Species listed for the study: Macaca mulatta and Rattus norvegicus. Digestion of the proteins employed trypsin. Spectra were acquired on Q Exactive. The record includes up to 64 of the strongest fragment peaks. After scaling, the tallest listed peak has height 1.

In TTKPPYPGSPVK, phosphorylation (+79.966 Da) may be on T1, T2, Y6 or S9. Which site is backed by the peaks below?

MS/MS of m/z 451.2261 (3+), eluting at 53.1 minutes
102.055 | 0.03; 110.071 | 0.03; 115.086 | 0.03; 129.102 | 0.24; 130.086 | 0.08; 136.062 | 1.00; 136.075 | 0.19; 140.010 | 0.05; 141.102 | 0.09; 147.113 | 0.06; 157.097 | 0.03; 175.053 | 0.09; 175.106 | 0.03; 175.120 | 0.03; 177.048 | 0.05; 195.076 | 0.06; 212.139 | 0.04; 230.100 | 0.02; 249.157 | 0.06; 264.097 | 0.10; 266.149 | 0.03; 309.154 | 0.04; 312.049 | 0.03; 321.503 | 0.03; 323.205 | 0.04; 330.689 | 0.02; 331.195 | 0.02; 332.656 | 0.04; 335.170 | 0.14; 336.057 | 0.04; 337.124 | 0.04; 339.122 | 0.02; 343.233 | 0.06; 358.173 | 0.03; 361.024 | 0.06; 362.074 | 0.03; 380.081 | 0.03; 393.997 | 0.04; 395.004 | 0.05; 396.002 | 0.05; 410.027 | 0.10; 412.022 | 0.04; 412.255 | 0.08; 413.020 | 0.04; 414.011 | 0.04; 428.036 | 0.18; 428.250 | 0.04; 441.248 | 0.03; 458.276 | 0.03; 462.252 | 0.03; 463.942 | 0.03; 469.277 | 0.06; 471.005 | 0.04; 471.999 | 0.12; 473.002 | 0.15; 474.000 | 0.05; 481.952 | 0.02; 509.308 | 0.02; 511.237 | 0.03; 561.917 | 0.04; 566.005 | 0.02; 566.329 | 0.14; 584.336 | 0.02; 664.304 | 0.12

When tested against y6 2+ at 332.656 and y6 at 664.304, the placement at S9 holds and the placement at Y6 does not. The site that agrees with y6 2+ at 332.656, b4 at 428.250 and y6 at 664.304 is S9 and not T2. Ion evidence (y6 2+ at 332.656, b4 at 428.250 and y6 at 664.304) fits S9, not T1. S9 bears the modification, and the peptide is TTKPPYPGS(ph)PVK.

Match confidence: 99%
Assignments: 147.113 y1, 343.233 y3, 664.304 y6, 332.656 y6 2+, 511.237 y9 2+, 331.195 b3, 428.250 b4, 129.102 y1-H2O, 130.086 y1-NH3, 412.255 y4-H3PO4, 469.277 y5-H3PO4, 566.329 y6-H3PO4, 462.252 y9-H3PO4 2+, 157.097 b3-H2O 2+, 175.106 a2, 323.205 int. KPP, 358.173 int. PPY, 136.075 Y immonium